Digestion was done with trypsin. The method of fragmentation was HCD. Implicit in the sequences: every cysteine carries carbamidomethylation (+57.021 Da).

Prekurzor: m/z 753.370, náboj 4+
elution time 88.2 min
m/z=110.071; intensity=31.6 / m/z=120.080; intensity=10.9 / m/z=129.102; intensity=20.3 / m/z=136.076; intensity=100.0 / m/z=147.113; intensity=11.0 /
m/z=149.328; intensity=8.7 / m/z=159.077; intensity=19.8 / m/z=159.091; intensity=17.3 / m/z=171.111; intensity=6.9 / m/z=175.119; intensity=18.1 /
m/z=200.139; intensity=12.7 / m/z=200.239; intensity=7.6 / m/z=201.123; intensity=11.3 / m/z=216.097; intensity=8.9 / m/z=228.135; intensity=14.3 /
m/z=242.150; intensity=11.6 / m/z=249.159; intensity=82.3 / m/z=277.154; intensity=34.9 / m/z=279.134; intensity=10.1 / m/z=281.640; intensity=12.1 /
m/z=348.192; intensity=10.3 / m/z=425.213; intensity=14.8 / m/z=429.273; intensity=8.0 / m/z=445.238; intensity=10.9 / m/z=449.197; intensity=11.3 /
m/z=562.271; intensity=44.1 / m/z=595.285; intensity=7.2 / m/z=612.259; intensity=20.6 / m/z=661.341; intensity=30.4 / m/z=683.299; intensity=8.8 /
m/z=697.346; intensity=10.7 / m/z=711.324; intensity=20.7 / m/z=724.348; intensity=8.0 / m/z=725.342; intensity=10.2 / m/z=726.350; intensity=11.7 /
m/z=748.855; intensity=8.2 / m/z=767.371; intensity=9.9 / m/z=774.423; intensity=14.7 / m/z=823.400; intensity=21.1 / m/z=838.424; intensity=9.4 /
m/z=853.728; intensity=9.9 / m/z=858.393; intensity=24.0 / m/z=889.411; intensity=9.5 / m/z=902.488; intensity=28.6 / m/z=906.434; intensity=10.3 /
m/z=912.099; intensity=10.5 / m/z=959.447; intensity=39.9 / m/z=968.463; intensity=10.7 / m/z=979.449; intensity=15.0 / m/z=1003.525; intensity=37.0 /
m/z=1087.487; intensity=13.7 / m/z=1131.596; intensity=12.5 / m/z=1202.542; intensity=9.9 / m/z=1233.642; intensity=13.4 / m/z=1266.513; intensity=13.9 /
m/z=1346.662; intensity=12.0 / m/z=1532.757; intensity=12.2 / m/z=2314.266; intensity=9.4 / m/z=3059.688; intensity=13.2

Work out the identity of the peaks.
Y immonium 136.076
a2 249.159
y4 562.271
y9 1003.525
b2 277.154
H immonium 110.071
y5 661.341
y8 902.488
int(AS) 159.077
y1 175.119
W immonium 159.091
y3 425.213
y6 774.423
y10 1131.596
y13 1532.757
y4^2+ 281.640
b7 726.350
int(GAL) 242.150
F immonium 120.080
y24^3+ 912.099
b3 348.192
int(NT) 216.097

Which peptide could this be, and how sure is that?
YLASGSFDKCVHIWNTQTGALVHSYR [0.99]